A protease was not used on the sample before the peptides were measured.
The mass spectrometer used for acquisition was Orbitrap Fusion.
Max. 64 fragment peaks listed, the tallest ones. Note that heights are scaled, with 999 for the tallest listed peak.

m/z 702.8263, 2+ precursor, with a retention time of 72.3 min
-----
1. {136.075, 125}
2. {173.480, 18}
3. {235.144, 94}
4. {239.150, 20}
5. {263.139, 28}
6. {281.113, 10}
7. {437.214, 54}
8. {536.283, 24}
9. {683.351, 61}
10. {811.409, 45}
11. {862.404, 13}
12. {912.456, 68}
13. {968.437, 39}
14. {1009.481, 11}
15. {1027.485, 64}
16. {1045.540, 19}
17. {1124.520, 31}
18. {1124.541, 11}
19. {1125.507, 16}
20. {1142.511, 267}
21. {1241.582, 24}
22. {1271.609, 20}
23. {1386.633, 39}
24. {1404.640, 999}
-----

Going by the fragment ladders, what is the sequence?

Precursor at m/z 702.8263 and 2+, hence neutral mass 1403.638 Da.

Reading the y ions from the C-terminus, with water plus a proton (19.018) as the start:
y2 281.113: +262.095 = a gap consistent with D + F, or M + M
y3 437.214: +156.101 = R
y4 536.283: +99.069 = V
y5 683.351: +147.068 = F
y6 811.409: +128.058 = Q
y7 912.456: +101.047 = T
y8 1027.485: +115.029 = D
y9 1142.511: +115.026 = D
y10 1241.582: +99.071 = V
Gap from the last y ion to MH+: 163.06 = Y

The b ions, taken from the N-terminus, build up from a proton (1.007):
b2 263.139: +262.132 = a gap consistent with V + Y
b ion 968.437: +705.298 = residues left unassigned
b ion 1124.541: +156.104 = R
b ion 1271.609: +147.068 = F
Going from the last b ion to the whole peptide (MH+ minus water): 115.03 = D

YVDDTQFVRFD, calculated mass 1403.636 Da, is the peptide that was matched.

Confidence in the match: very strong
Annotated peaks: 136.075 -> imm Y, 235.144 -> a2, 263.139 -> b2, 281.113 -> y2, 437.214 -> y3, 536.283 -> y4, 683.351 -> y5, 811.409 -> y6, 912.456 -> y7, 968.437 -> b8, 1009.481 -> y8-18, 1027.485 -> y8, 1124.541 -> b9, 1142.511 -> y9, 1241.582 -> y10, 1271.609 -> b10, 1404.640 -> p